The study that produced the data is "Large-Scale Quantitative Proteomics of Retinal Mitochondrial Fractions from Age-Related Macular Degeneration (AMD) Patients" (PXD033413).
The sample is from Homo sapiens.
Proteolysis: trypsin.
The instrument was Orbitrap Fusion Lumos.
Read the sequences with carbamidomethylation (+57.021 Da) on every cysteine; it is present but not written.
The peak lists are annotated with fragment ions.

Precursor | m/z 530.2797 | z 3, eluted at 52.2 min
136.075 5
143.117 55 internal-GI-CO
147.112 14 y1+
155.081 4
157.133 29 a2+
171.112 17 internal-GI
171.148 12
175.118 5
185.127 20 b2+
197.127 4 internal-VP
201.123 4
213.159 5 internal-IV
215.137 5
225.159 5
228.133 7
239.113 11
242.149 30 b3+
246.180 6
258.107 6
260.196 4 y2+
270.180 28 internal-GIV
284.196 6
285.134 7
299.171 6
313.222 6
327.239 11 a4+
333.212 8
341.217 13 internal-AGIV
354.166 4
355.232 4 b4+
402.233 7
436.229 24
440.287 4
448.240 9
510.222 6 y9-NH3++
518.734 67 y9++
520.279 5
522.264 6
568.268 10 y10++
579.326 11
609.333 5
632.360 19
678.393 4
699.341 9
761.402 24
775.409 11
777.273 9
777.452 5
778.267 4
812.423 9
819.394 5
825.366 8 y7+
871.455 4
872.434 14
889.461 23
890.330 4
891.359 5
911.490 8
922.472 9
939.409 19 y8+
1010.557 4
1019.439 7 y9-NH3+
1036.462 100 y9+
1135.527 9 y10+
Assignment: LAGIVVPND[Dehydrated]GNCHLK, 85%
Molecular formula: C69H113N21O20S | Precursor error: -1.2 ppm | Bonds covered: 9 of 14 | From protein: Integrin beta-8 (ITGB8, P26012) | Residues: 296-310 | Species: Homo sapiens | Precursor neutral mass: 1587.817 Da | Order not fixed by the main ion series: L1-A2, D9-H13